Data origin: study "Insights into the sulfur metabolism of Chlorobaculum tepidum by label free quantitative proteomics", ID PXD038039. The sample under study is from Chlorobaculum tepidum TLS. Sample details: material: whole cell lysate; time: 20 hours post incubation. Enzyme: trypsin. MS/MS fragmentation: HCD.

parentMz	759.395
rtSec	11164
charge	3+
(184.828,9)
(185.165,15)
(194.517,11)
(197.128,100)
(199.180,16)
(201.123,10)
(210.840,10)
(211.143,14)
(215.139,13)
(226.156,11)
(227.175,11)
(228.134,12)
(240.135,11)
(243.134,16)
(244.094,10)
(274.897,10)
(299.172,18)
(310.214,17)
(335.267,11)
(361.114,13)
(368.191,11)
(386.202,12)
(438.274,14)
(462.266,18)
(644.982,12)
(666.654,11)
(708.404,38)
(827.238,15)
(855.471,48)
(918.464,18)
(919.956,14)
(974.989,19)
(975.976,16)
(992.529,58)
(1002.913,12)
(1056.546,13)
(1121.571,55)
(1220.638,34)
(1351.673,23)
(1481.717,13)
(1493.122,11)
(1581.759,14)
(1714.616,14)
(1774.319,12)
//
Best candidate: PVIQGLSTEMVEHFFVSLSR
Reliability: near certain, 99%
Lower-ranked matches: none in contention
Modified residues: none
Bonds covered: 11 of 19
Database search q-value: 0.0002
From protein: Imidazoleglycerol-phosphate dehydratase (hisB, Q8KEF4)
Protein positions: 126-145
Stretches of unproven order: P1-V2, G5-S7, T8-E9, F15-V16, S17-R20
Explained peaks:
- 197.128: b2
- 201.123: int(LS)
- 299.172: int(IQG)
- 310.214: b3
- 386.202: int(QGLS)
- 438.274: b4
- 462.266: y4
- 708.404: y6
- 855.471: y7
- 919.956: y16^2
- 974.989: y17-H2O^2
- 992.529: y8
- 1056.546: b10
- 1121.571: y9
- 1220.638: y10
- 1351.673: y11
- 1581.759: y13